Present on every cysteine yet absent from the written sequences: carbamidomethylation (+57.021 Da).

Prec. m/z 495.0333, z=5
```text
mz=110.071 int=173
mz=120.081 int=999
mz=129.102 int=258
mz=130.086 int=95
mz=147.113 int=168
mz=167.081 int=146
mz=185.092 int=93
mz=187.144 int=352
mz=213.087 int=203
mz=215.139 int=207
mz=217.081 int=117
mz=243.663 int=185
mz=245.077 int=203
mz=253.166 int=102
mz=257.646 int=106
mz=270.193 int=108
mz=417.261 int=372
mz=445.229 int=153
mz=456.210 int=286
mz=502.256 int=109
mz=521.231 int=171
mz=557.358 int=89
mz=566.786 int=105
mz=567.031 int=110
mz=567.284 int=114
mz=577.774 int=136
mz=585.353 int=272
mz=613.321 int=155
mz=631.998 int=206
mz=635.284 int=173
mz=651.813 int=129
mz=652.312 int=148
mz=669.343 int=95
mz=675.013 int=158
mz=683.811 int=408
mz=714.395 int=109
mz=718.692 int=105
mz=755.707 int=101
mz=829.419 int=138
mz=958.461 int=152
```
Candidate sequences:
1. LRFPAEDEFPDLSSHNNHM(ox)AK [very high]
PTMs: oxidation on M19 | Calculated mass: 2470.1336 Da | Precursor error: -1.4 ppm | Protein match: Creatine kinase B-type (Ckb, Q04447) | Location: 12-32 | Species: Mus musculus | Residues whose order the peaks leave open: L1-R2, P4-A5, S13-A20
Peak labels:
110.071 Imm-H
120.081 Imm-F
129.102 y(1)-H2O
130.086 y(1)-NH3
147.113 y(1)
185.092 int. PD-CO
213.087 int. PD
217.081 int. ED-CO
245.077 int. ED
253.166 b(2)-NH3
270.193 b(2)
417.261 b(3)
456.210 y(12)³⁺
521.231 y(9)²⁺
557.358 a(5)
577.774 y(10)²⁺
585.353 b(5)
635.284 y(11)²⁺
651.813 y(12)-CH4SO²⁺
652.312 y(12)-CH4SO²⁺ M+1
683.811 y(12)²⁺
714.395 b(6)
829.419 b(7)
958.461 b(8)

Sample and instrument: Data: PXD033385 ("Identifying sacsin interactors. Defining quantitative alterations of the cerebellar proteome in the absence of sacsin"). The study covers Homo sapiens and Mus musculus. Proteins were proteolysed with trypsin. Fragmentation mode: HCD.